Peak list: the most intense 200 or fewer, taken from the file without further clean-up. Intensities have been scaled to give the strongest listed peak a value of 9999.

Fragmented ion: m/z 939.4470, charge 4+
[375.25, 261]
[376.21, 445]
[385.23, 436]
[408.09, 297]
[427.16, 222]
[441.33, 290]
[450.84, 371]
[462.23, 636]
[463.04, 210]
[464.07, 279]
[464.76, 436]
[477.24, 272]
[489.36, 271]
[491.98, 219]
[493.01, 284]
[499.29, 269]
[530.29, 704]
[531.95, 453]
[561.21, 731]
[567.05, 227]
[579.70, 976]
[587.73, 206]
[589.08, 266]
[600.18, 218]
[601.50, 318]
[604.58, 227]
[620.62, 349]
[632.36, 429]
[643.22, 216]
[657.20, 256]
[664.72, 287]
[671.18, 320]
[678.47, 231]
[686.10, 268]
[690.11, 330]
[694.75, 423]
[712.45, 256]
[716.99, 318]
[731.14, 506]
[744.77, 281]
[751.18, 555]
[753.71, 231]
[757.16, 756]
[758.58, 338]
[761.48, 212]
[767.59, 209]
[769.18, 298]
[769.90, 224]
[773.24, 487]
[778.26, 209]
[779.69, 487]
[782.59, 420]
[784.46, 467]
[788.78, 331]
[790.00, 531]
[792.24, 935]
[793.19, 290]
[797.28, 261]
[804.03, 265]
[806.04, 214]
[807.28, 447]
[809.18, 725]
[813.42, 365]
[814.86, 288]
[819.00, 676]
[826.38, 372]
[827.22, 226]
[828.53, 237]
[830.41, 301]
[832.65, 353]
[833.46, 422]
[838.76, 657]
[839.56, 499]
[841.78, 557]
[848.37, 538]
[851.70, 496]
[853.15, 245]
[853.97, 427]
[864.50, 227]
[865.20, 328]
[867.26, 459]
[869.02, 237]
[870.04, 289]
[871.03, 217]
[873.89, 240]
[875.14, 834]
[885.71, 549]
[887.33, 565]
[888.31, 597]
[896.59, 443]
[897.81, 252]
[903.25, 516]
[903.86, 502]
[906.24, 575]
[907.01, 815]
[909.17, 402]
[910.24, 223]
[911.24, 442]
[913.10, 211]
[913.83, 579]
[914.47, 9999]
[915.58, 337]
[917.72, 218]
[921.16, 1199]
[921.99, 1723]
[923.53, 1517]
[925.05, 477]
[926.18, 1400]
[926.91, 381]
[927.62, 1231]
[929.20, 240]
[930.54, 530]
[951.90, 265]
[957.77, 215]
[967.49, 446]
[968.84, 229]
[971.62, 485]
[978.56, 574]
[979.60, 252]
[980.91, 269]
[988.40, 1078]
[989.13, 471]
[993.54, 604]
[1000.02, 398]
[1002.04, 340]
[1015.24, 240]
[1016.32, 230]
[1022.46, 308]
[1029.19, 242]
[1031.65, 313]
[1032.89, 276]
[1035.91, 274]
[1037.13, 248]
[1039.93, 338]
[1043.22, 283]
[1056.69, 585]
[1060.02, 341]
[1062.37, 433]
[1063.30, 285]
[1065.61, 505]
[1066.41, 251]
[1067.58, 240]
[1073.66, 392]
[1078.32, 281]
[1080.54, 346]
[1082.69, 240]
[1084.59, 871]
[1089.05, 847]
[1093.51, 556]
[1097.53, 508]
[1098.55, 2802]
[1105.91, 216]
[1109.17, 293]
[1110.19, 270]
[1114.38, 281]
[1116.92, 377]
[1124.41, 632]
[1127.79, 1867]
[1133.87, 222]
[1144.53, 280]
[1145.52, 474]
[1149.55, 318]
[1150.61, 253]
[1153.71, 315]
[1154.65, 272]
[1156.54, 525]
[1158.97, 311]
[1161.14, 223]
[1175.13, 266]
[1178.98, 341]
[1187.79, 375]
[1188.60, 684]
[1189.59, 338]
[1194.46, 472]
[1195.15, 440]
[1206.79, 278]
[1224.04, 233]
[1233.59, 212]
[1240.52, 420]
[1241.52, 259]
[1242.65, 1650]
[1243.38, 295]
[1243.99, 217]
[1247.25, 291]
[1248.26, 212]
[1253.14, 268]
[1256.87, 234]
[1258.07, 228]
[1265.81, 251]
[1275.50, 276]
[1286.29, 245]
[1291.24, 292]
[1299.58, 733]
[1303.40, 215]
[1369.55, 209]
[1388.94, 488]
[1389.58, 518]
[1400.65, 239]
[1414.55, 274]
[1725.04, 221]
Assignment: (tmt)-FDEHGIMVLGC(cam)GPYHIGSSVEFDWC(cam)AVSSIR
Probability: 99%
Calculated monoisotopic mass: 3753.7581 Da; Matched intensity: 15%; Cleavages seen: 11 of 30; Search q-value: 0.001; From protein: Carbamoyl-phosphate synthase [ammonia], mitochondrial (Cps1, Q8C196); Measured neutral mass: 3753.759 Da
Labelled peaks: 462.23 y4; 561.21 y5; 632.36 y6; 792.24 y7; 1093.51 y9; 1240.52 y10; 1369.55 y11; 907.01 y16(2+); 1242.65 y22(2+); 579.70 b8(2+); 988.40 b24(3+); 1098.55 b27(3+); 1127.79 b28(3+); 463.04 y4+i; 793.19 y7+i; 1241.52 y10+i

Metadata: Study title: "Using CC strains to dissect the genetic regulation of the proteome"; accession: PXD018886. Organism: Mus musculus. Liver proteomes from male and female mice of 58 Collaborative Cross inbred strains were profiled to study genetic and sex regulation of protein abundance and map protein QTLs. Samples were multiplexed in twelve TMT11plex sets with a pooled reference channel, each fractionated before LC-MS/MS. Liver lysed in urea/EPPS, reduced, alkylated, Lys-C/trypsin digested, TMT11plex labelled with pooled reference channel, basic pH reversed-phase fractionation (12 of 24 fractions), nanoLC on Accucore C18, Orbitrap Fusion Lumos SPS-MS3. Sample conditions: material: liver; strain: Collaborative Cross inbred strains (mixed); mixed: 10 Collaborative Cross mice of both sexes plus pooled reference channel. Peptides were produced with trypsin as the protease. Precursors were fragmented using CID; instrument: Orbitrap Fusion Lumos. Expect fragment mass errors of up to 0.5 m/z.